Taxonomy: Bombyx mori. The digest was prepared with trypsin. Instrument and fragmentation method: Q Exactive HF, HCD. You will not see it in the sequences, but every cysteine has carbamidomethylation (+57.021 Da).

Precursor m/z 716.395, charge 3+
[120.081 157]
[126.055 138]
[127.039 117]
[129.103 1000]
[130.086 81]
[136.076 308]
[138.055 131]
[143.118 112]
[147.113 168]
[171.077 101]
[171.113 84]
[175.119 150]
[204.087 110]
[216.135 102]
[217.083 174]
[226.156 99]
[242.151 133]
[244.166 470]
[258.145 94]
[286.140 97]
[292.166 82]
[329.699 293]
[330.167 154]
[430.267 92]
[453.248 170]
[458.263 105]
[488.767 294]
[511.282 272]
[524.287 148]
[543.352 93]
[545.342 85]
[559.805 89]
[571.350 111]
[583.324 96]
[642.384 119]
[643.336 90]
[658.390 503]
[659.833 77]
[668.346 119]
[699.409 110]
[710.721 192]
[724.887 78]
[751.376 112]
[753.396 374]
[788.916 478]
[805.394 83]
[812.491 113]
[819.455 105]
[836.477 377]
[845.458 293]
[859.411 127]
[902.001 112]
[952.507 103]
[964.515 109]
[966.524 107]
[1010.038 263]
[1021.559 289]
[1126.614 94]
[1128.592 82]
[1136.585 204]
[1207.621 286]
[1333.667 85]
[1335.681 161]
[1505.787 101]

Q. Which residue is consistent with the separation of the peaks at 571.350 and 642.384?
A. A gap of 71.034 fits alanine (A), residue mass 71.037.

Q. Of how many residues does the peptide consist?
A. It has 20 residues.

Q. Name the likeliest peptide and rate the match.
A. KSELLAGLQADGQPRPNQPK
How sure: firm
Other candidates: nothing close

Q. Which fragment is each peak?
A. 147.113 is y(1), 244.166 is y(2), 583.324 is y(5), 292.166 is y(5)^2, 836.477 is y(7), 1021.559 is y(9), 511.282 is y(9)^2, 1136.585 is y(10), 1207.621 is y(11), 1335.681 is y(12), 668.346 is y(12)^2, 724.887 is y(13)^2, 1505.787 is y(14), 753.396 is y(14)^2, 788.916 is y(15)^2, 845.458 is y(16)^2, 902.001 is y(17)^2, 966.524 is y(18)^2, 1010.038 is y(19)^2, 216.135 is b(2), 458.263 is b(4), 571.350 is b(5), 642.384 is b(6), 699.409 is b(7), 812.491 is b(8), 1126.614 is b(11), 952.507 is b(18)^2, 129.103 is y(1)-H2O, 130.086 is y(1)-NH3, 226.156 is y(2)-H2O, 819.455 is y(7)-NH3, 659.833 is y(12)-NH3^2, 430.267 is a(4), 543.352 is a(5), 710.721 is prec-NH3^3, 143.118 is internal-GL-CO, 171.113 is internal-GL, 217.083 is internal-SE, 242.151 is internal-LQ, 330.167 is internal-SEL

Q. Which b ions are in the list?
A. b2, b4, b5, b6, b7, b8, b11 and b18.

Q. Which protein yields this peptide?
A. Gasp (733010, Q1HPN5), residues 233 to 252.